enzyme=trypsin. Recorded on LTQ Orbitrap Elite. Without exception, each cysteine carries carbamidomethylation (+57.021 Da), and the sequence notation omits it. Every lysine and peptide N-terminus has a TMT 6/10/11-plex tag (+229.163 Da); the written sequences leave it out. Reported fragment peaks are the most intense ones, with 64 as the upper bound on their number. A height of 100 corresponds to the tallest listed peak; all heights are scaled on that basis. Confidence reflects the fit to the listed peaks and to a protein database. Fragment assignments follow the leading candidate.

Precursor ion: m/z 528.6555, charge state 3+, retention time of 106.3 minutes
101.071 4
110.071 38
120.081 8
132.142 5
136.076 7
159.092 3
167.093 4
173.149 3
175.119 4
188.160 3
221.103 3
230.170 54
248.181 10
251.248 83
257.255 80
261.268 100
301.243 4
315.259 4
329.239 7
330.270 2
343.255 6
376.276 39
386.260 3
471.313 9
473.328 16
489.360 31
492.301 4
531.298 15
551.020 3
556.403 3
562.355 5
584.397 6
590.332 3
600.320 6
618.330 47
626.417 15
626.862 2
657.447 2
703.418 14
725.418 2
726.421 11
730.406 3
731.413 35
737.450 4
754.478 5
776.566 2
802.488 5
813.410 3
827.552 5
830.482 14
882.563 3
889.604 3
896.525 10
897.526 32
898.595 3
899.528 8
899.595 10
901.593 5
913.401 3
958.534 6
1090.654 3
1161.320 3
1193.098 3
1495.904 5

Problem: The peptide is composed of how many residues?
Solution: Residue count: 10.

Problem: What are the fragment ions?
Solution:
* 101.07 = imm Q
* 110.07 = imm H
* 230.17 = intact tag
* 301.24 = a1
* 329.24 = b1
* 376.28 = y1
* 489.36 = y2
* 531.30 = b3
* 590.33 = a4
* 600.32 = b4-H2O
* 618.33 = b4
* 626.42 = y3
* 703.42 = a5
* 731.41 = b5
* 737.45 = y4-NH3
* 754.48 = y4
* 802.49 = a6
* 830.48 = b6
* 958.53 = b7

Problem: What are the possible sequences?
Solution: VSDSIVQHLK 0.99

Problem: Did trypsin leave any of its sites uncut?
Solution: None.

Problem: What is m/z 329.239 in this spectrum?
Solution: The ion b1 gives the peak at m/z 329.239; it corresponds to the first residue (V), charge 1+.

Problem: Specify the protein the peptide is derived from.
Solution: Uncharacterized protein (MGAL_10B064854, A0A8B6CSW2), residues 387 to 396.

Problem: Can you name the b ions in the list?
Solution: b1, b3, b4, b5, b6 and b7.